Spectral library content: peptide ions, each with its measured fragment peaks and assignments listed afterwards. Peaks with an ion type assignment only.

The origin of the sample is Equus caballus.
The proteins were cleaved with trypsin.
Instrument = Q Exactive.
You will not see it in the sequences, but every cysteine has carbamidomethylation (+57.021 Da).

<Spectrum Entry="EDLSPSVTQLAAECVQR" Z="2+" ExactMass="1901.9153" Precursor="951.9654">
<mz_array>157.0972 167.0816 175.1190 185.0921 201.1234 245.0772 562.2783 691.3195 762.3572 833.3925 946.4731 1074.5332 1175.5846 1458.7352</mz_array>
<intensity_array>18 39 35 52 46 67 31 18 70 71 50 42 100 67</intensity_array>
<annotation>"internal-SP-CO" "internal-SP-H2O" "y1" "internal-SP" "internal-LS" "b2" "y4" "y5" "y6" "y7" "y8" "y9" "y10" "y13"</annotation>
</Spectrum>
Certainty: 99%

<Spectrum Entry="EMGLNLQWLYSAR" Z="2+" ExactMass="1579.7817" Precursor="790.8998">
<mz_array>136.0759 143.1180 158.0924 159.0914 171.1129 175.1191 189.0692 200.1396 228.1346 229.1288 233.0953 243.0801 246.1563 249.1598 261.0905 277.1548 285.1559 300.1013 315.1451 316.1618 318.1120 333.1881 356.1931 413.1849 428.2290 479.2234 496.2519 527.2285 528.2112 609.3362 640.3123 795.4155 906.4480 923.4741 1036.5586 1133.5706 1150.6019 1320.7072</mz_array>
<intensity_array>30 49 12 9 27 72 5 22 31 8 41 75 18 6 15 9 39 31 5 13 35 53 11 19 11 13 78 9 10 61 21 100 21 94 51 14 75 30</intensity_array>
<annotation>"Imm-Y" "internal-GL-CO" "y1-NH3" "Imm-W" "internal-GL" "y1" "internal-MG" "internal-LN-CO" "internal-LN" "y2-NH3" "a2" "b2-H2O" "y2" "internal-LY-CO" "b2" "internal-LY" "internal-GLN" "b3-H2O" "internal-QW" "y3-NH3" "b3" "y3" "internal-NLQ" "b4-H2O" "internal-LQW" "y4-NH3" "y4" "b5-H2O" "b5-NH3" "y5" "b6-H2O" "y6" "y7-NH3" "y7" "y8" "y9-NH3" "y9" "y11"</annotation>
</Spectrum>
Certainty: 99%

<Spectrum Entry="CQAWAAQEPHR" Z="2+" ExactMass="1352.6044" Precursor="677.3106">
<mz_array>133.0432 157.1085 158.0923 159.0914 175.1190 235.1190 258.1240 271.0861 272.0698 289.0963 342.1237 343.1074 360.1333 392.2037 409.2305 538.2736 666.3329 737.3682 808.4056 994.4828 1065.5225</mz_array>
<intensity_array>64 5 22 25 98 22 12 11 35 100 10 13 90 29 71 11 20 48 81 56 59</intensity_array>
<annotation>"a1" "y1-H2O" "y1-NH3" "Imm-W" "y1" "internal-PH" "internal-AW" "b2-H2O" "b2-NH3" "b2" "b3-H2O" "b3-NH3" "b3" "y3-NH3" "y3" "y4" "y5" "y6" "y7" "y8" "y9"</annotation>
</Spectrum>
Certainty: 99%

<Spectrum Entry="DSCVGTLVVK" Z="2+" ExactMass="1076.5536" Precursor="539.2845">
<mz_array>130.0865 133.0432 147.1129 175.0715 185.0559 185.1649 187.1445 203.0665 213.1602 215.1398 232.1116 240.1345 246.1815 248.0701 254.1501 258.1451 260.1071 272.1604 345.0864 345.2502 363.0968 371.2293 458.3344 559.3815 598.3929 616.4035 715.4714 875.4988</mz_array>
<intensity_array>28 100 44 48 21 5 6 22 8 6 48 7 57 7 45 9 8 30 59 21 20 54 9 7 7 71 31 9</intensity_array>
<annotation>"y1-NH3" "Imm-C(cam)" "y1" "a2" "b2-H2O" "internal-LV-CO" "internal-TL-CO" "b2" "internal-LV" "internal-TL" "internal-CV-CO" "internal-VGT-H2O" "y2" "internal-SC" "internal-GTL-H2O" "internal-VGT" "internal-CV" "internal-GTL" "b3-H2O" "y3" "b3" "internal-VGTL" "y4" "y5" "y6-H2O" "y6" "y7" "y8"</annotation>
</Spectrum>
Certainty: 99%

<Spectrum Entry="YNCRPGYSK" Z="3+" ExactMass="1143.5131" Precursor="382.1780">
<mz_array>130.0864 133.0430 136.0758 147.1128 155.0815 199.1076 216.1344 234.1449 261.0868 275.0807 278.1125 317.1391 397.2087 405.1775 431.1840 454.2274 471.2130 533.2724 551.2824 707.3833 720.3248 731.2936 748.3198 867.4159 964.4314 981.4553</mz_array>
<intensity_array>11 1 100 10 3 3 5 10 2 2 1 3 1 1 4 1 2 1 6 2 6 3 4 3 1 1</intensity_array>
<annotation>"y1-NH3" "Imm-C(cam)" "Imm-Y" "y1" "internal-PG" "y3(2+)" "y2-H2O" "y2" "b2-NH3" "internal-NC" "b2" "internal-CR" "y3" "internal-PGYS" "internal-NCR" "y4" "internal-CRPG" "y5-H2O" "y5" "y6" "a6" "b6-NH3" "b6" "y7" "y8-NH3" "y8"</annotation>
</Spectrum>
Certainty: 99%